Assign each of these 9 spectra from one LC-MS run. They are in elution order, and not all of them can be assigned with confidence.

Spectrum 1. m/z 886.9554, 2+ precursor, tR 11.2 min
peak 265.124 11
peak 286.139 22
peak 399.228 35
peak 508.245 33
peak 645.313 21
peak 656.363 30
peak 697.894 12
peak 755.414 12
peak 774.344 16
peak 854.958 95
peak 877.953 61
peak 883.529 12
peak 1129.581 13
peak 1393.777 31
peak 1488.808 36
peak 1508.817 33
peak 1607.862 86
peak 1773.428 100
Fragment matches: y(2) = 265.124 | y(4) = 508.245 | y(5) = 645.313 | y(6) = 774.344 | b(3) = 286.139 | b(4) = 399.228 | b(6) = 656.363 | b(12) = 1393.777 | b(13) = 1508.817 | b(14) = 1607.862 | p-CH4SO 2+ = 854.958 | p-H2O 2+ = 877.953
Peptide call: GEVIKESKQEHKDVM[+15.9949]
Match probability: 99%
Chemical formula: C74H125N21O27S
Error: +10.6 ppm
Bond coverage: 9 of 14
Residues the ladder does not order: G1-V3, K5-E6, S7-Q9

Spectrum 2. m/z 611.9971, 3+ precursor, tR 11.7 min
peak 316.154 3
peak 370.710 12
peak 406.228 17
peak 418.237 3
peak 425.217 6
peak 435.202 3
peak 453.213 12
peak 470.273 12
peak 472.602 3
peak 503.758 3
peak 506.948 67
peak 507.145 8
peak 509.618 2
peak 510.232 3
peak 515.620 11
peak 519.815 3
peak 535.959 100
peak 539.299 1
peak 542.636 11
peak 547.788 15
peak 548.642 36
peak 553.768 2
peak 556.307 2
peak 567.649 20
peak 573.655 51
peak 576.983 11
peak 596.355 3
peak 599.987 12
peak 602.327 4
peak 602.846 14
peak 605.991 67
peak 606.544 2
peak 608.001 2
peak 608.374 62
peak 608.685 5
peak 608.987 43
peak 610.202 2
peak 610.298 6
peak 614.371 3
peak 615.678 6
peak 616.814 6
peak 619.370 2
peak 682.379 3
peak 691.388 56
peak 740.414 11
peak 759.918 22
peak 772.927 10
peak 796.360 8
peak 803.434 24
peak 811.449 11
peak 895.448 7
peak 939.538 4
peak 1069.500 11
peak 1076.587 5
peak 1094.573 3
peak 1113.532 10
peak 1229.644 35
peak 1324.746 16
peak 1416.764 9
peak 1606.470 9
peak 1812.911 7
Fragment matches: y(4) = 418.237 | y(7) = 740.414 | y(7) 2+ = 370.710 | y(8) = 811.449 | y(8) 2+ = 406.228 | y(9) = 939.538 | y(9) 2+ = 470.273 | y(10) 2+ = 519.815 | y(13) = 1324.746 | y(14) 2+ = 691.388 | y(15) 2+ = 759.918 | y(15) 3+ = 506.948 | y(16) 2+ = 803.434 | y(16) 3+ = 535.959 | y(17) 3+ = 573.655 | b(3) = 316.154 | b(4) = 453.213 | b(5) = 510.232 | b(8) = 796.360 | b(9) = 895.448 | b(11) = 1094.573 | b(11) 2+ = 547.788 | b(14) = 1416.764 | b(15) 2+ = 772.927 | y(14)-H2O 2+ = 682.379 | b(4)-H2O = 435.202 | b(10)-NH3 2+ = 503.758 | a(4) = 425.217 | p-H2O 3+ = 605.991
Peptide call: DLSHGSAQVKAHGKKVGD
Match probability: 99%
Chemical formula: C77H128N26O26
Error: +11.0 ppm
Bond coverage: 11 of 17
Residues the ladder does not order: S6-Q8, H12-K14, V16-D18

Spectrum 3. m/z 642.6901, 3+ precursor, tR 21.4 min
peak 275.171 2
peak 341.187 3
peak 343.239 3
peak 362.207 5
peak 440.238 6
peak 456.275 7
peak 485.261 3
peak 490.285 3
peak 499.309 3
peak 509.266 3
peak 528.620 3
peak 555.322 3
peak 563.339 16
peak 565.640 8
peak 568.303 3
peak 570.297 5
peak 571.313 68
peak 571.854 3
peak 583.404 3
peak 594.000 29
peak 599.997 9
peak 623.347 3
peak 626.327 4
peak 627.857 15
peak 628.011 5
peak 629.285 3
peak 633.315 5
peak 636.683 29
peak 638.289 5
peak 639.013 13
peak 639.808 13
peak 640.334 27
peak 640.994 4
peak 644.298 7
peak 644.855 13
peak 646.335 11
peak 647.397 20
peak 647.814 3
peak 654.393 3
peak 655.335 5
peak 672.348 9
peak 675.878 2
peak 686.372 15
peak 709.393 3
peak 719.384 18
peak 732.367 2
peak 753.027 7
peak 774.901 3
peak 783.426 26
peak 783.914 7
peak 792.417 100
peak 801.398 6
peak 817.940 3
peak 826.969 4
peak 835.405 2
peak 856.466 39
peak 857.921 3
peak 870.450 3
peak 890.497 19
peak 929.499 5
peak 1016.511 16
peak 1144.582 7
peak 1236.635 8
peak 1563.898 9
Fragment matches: y(2) = 275.171 | y(3) = 362.207 | y(4) = 509.266 | y(5) = 672.348 | y(6) = 801.398 | y(7) = 929.499 | y(8) = 1016.511 | y(9) = 1144.582 | y(11) 2+ = 686.372 | y(13) 2+ = 792.417 | y(13) 3+ = 528.620 | y(14) 2+ = 856.466 | y(14) 3+ = 571.313 | b(3) = 343.239 | b(5) = 555.322 | b(6) = 654.393 | b(10) 2+ = 563.339 | b(11) 2+ = 627.857 | b(12) 2+ = 709.393 | b(15) 2+ = 890.497 | y(5)-NH3 = 655.335 | y(13)-H2O 2+ = 783.426 | y(13)-NH3 2+ = 783.914 | b(9)-H2O 2+ = 490.285 | b(14)-NH3 2+ = 817.940 | p-H2O 3+ = 636.683 | int KPD = 341.187
Peptide call: TIKPDVQKSKEYFSKQ
Match probability: 99%
Chemical formula: C87H140N22O27
Error: +11.7 ppm
Bond coverage: 13 of 15
Residues the ladder does not order: T1-I2, P4-D5

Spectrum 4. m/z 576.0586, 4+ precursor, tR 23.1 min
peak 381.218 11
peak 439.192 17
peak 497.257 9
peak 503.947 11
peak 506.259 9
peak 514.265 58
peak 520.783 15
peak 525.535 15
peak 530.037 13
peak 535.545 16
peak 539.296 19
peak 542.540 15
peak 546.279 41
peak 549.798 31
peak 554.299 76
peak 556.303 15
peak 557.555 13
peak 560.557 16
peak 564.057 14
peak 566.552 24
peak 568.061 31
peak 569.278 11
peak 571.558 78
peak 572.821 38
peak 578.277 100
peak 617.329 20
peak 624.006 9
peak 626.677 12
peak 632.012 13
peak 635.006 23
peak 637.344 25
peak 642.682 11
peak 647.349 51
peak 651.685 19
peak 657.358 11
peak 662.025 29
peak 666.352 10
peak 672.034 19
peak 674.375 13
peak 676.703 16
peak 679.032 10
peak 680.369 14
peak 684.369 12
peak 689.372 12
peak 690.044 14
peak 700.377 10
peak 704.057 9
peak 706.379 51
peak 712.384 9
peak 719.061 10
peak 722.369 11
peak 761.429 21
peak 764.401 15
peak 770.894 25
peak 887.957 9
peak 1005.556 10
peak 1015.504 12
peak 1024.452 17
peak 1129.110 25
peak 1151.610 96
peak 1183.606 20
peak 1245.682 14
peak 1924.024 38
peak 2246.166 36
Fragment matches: y(5) = 617.329 | y(6) = 764.401 | y(12) 2+ = 722.369 | y(13) 2+ = 770.894 | y(13) 3+ = 514.265 | y(15) 2+ = 887.957 | y(16) 3+ = 635.006 | y(18) 3+ = 706.379 | y(18) 4+ = 530.037 | y(19) 4+ = 554.299 | b(7) = 761.429 | b(7) 2+ = 381.218 | b(12) = 1245.682 | b(19) 3+ = 719.061 | b(17)-H2O = 1924.024 | p-H2O 4+ = 571.558
Peptide call: SPTIKPHPTASKEYFEKVNQ
Match probability: 90%
Chemical formula: C104H161N27O32
Error: +10.9 ppm
Bond coverage: 10 of 19
Residues the ladder does not order: T3-I4, P6-H7, T9-K12, E13-Y14, E16-N19

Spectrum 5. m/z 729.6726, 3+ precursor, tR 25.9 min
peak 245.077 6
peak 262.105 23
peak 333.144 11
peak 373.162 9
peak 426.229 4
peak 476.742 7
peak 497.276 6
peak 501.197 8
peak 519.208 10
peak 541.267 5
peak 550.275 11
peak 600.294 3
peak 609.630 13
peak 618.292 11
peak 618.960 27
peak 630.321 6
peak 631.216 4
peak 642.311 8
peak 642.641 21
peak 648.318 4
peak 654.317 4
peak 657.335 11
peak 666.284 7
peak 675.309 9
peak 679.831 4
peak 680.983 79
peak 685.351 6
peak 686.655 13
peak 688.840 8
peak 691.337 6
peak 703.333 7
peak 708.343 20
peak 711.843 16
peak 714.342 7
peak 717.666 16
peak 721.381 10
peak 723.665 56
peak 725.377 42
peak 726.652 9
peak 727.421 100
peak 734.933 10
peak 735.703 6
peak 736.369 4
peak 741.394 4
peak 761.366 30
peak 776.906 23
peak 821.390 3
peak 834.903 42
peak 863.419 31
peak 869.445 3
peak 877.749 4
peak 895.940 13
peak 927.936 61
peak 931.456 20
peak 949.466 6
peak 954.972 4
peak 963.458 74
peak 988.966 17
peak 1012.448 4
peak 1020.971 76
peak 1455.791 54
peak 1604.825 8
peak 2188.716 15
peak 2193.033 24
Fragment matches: y(2) = 262.105 | y(3) = 333.144 | y(5) = 519.208 | y(6) = 666.284 | y(16) 3+ = 642.311 | y(17) 3+ = 691.337 | b(10) 2+ = 654.317 | b(11) 2+ = 711.843 | b(12) 2+ = 761.366 | b(13) 2+ = 834.903 | b(14) 2+ = 863.419 | b(15) 2+ = 927.936 | b(16) 2+ = 963.458 | b(17) 2+ = 1020.971 | y(2)-NH3 = 245.077 | y(5)-H2O = 501.197 | b(11)-NH3 2+ = 703.333 | b(17)-NH3 2+ = 1012.448 | p-CH4SO 3+ = 708.343 | p-H2O 3+ = 723.665
Peptide call: DFENM[+15.9949]KRKQNDVFGEADQ
Match probability: 90%
Chemical formula: C91H139N27O34S
Error: +11.9 ppm
Bond coverage: 10 of 17
Residues the ladder does not order: E3-N10

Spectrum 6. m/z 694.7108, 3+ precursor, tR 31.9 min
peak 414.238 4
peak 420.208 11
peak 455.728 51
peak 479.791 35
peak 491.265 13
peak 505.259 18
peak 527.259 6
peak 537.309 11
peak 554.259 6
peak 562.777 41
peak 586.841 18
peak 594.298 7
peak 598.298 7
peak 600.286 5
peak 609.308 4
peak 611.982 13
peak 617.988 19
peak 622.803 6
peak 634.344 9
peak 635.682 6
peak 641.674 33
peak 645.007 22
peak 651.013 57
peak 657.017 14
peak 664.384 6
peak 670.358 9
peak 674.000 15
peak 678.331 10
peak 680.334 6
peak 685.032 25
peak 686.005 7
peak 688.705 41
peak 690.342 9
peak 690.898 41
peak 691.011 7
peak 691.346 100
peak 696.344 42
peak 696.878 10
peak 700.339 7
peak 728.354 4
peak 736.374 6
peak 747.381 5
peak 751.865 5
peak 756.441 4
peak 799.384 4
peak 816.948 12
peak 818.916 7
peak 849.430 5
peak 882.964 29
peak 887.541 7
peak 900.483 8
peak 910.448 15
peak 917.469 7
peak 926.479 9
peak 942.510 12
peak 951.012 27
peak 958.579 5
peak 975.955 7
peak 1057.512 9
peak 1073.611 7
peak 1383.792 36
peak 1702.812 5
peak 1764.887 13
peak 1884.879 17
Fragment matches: y(8) = 887.541 | y(9) = 958.579 | y(9) 2+ = 479.791 | y(10) = 1073.611 | y(10) 2+ = 537.309 | y(11) 2+ = 586.841 | b(9) = 910.448 | b(9) 2+ = 455.728 | b(10) 2+ = 505.259 | b(11) 2+ = 562.777 | b(12) 2+ = 598.298 | b(16) 2+ = 818.916 | b(17) 2+ = 882.964 | b(18) 2+ = 926.479 | b(11)-NH3 2+ = 554.259 | b(18)-H2O 2+ = 917.469 | p-H2O 3+ = 688.705
Peptide call: APAREVGNDVDAGERVKSVL
Match probability: 90%
Chemical formula: C87H148N28O31
Error: +11.5 ppm
Bond coverage: 7 of 19
Residues the ladder does not order: A1-D9, G13-V16, V19-L20

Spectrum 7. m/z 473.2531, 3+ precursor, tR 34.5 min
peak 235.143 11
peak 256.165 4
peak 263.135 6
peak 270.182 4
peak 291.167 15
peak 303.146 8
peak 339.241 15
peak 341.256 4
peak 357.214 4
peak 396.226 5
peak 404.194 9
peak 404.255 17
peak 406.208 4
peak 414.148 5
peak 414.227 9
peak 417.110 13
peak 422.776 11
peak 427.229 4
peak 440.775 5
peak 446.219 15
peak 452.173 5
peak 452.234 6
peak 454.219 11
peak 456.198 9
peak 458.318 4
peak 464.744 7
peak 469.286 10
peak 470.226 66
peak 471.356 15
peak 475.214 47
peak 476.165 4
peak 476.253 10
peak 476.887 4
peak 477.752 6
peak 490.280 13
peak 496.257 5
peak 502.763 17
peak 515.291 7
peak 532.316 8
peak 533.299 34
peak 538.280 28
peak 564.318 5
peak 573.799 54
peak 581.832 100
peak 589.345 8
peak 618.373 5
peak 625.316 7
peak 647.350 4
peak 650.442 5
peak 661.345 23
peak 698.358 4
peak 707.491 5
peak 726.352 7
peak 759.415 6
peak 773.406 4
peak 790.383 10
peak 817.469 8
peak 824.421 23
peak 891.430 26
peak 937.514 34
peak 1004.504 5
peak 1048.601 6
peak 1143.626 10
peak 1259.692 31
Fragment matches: y(2) = 303.146 | y(3) = 404.194 | y(5) = 661.345 | y(6) = 790.383 | y(7) = 891.430 | y(7) 2+ = 446.219 | y(8) = 1004.504 | y(8) 2+ = 502.763 | y(9) 2+ = 538.280 | y(10) 2+ = 573.799 | y(11) = 1259.692 | b(5) = 414.227 | b(5)-H2O = 396.226 | int IAA = 256.165 | int TIAA = 357.214 | int KETH = 496.257
Peptide call: GTIAAITEKETHF
Match probability: 99%
Chemical formula: C63H100N16O21
Error: +8.9 ppm
Bond coverage: 9 of 12
Residues the ladder does not order: G1-T2, K9-E10, H12-F13

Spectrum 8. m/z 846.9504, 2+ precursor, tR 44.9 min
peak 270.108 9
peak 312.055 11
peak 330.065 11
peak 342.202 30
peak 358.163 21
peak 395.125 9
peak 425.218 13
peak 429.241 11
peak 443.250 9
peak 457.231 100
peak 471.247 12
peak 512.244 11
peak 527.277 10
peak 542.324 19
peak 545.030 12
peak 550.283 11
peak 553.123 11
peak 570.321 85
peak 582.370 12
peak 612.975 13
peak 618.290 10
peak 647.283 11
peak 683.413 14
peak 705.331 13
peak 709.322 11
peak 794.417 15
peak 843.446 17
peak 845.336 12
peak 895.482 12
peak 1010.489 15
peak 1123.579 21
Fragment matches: y(7) = 794.417 | y(8) = 895.482 | y(9) = 1010.489 | y(10) = 1123.579 | b(3) = 342.202 | b(4) = 457.231 | b(5) = 570.321 | b(6) = 683.413 | a(4) = 429.241 | a(5) = 542.324 | int EDI = 358.163 | int IIDT = 443.250 | int EDII = 471.247
Peptide call: IVEDIIDTGKTM[+15.9949]QTL
Match probability: 90%
Chemical formula: C72H125N17O27S
Error: +12.5 ppm
Bond coverage: 6 of 14
Residues the ladder does not order: I1-E3, G9-L15

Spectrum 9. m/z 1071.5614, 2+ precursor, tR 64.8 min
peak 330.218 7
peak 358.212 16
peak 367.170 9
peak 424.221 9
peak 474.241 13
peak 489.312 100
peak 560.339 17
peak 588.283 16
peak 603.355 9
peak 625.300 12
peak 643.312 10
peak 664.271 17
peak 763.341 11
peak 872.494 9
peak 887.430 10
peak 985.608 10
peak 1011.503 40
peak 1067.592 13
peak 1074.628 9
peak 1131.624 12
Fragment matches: y(4) = 489.312 | y(5) = 603.355 | y(11) = 1131.624 | b(5) = 474.241 | b(7) = 588.283 | b(12) = 1011.503 | int PFL = 358.212 | int PPSAA = 424.221
Peptide call: M[+15.9949]VGGLGGPPSAAPATGTTNPFLL
Match probability: 60%

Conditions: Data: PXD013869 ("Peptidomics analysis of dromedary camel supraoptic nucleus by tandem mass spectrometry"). The sample was prepared from Camelus dromedarius. Conditions of this sample: run type: fraction series; material: supraoptic nucleus; setting: summer; extract: aqueous 2,5-dihydroxybenzoic acid extract, C18 HPLC fraction. Data were acquired on peptides that had not been treated with a protease. Mass spectrometer: impact HD.